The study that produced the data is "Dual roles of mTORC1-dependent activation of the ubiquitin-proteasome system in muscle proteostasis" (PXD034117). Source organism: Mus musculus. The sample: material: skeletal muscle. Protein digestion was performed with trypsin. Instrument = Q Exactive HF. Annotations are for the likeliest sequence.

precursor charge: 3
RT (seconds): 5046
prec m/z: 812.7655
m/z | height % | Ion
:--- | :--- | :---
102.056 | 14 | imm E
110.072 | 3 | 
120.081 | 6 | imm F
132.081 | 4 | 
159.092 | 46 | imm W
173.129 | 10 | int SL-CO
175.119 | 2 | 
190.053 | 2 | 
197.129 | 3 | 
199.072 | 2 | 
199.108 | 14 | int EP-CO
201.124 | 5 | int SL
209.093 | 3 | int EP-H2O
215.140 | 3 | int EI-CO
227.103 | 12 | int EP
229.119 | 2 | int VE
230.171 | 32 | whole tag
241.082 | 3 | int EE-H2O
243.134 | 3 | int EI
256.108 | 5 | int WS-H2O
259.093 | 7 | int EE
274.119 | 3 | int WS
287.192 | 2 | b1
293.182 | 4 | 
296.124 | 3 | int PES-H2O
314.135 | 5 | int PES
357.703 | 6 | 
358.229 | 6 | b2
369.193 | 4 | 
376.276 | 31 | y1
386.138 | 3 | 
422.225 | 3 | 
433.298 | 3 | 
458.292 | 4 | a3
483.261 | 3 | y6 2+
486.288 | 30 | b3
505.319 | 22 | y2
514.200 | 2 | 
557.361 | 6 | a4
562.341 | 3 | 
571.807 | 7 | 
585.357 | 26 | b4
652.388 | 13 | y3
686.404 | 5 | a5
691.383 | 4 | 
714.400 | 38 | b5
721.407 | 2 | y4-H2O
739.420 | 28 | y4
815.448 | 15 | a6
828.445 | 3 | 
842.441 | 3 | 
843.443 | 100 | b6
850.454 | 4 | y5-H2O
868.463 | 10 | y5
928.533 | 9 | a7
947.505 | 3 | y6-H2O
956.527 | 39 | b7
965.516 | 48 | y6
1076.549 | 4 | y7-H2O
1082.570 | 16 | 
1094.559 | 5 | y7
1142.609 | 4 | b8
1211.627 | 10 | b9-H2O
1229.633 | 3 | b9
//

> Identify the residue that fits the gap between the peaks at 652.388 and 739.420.
The match is serine (S): gap 87.032, residue mass 87.032.

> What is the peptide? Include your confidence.
(+229.16)-GAQVEEIWSLEPESFEK(+229.16)
Assignment confidence: firm, 99%
Alternatives: none in contention

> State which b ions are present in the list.
b1, b2, b3, b4, b5, b6, b7, b8 and b9.

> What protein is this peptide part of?
Ubiquitin carboxyl-terminal hydrolase isozyme L5 (Uchl5, Q9WUP7), residues 29 to 45.